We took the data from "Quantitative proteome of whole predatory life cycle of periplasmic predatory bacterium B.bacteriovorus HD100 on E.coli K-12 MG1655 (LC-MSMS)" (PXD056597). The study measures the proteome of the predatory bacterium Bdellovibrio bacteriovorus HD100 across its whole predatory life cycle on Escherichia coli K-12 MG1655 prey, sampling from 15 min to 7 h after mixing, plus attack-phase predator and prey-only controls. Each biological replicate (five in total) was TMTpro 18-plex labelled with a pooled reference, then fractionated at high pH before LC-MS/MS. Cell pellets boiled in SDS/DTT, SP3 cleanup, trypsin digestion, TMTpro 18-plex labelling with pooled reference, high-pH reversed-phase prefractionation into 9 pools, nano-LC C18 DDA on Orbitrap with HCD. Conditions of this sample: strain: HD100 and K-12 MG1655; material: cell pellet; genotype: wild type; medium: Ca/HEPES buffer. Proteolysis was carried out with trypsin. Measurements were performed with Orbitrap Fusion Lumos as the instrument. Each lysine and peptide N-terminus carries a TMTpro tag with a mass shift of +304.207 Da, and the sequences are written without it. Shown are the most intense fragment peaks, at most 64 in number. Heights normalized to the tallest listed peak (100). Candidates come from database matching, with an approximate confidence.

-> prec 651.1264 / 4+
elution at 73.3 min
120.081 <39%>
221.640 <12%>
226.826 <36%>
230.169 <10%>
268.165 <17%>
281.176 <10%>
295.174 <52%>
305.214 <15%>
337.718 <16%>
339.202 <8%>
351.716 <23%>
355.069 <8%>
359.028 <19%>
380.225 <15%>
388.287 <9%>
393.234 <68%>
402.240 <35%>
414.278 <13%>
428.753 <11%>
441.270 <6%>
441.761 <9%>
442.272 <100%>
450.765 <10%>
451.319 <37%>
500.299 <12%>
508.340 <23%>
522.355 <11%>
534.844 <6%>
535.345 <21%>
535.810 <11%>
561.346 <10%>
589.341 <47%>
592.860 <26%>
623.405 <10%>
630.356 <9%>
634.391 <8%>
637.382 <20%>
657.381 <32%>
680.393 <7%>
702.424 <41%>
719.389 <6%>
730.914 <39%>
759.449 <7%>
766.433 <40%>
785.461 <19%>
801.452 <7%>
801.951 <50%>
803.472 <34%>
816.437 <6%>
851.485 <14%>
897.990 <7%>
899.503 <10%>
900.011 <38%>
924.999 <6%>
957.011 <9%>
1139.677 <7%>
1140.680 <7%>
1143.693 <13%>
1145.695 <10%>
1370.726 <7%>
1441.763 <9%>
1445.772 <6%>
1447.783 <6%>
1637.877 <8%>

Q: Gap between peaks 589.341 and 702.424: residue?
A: That is a gap of 113.083, so it matches leucine or isoleucine (L/I) (residue mass 113.084).

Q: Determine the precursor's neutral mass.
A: The value is 2600.476 Da, the product of (m/z − 1.00728) and 4.

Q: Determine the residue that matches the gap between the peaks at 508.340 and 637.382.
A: The distance between the peaks is 129.042, which fits the residue mass of glutamate (E), 129.043.

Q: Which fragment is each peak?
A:
120.081 → imm F
221.640 → b1++
268.165 → internal-PVA
295.174 → b2++
305.214 → cleaved tag
339.202 → internal-PVAA
351.716 → b3++
393.234 → b4-H2O++
402.240 → b4++
414.278 → a1
441.761 → b5-H2O++
442.272 → b1
450.765 → b5++
451.319 → y1
500.299 → b6++
508.340 → y2
535.345 → y4++
561.346 → a2
589.341 → b2
592.860 → y5++
637.382 → y3
657.381 → y6++
702.424 → b3
730.914 → y7++
766.433 → y8++
785.461 → b4-H2O
801.951 → y9++
803.472 → b4
851.485 → y10++
900.011 → y11++

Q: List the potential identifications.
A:
1. HFLTPVAAFEDKEGK - 0.99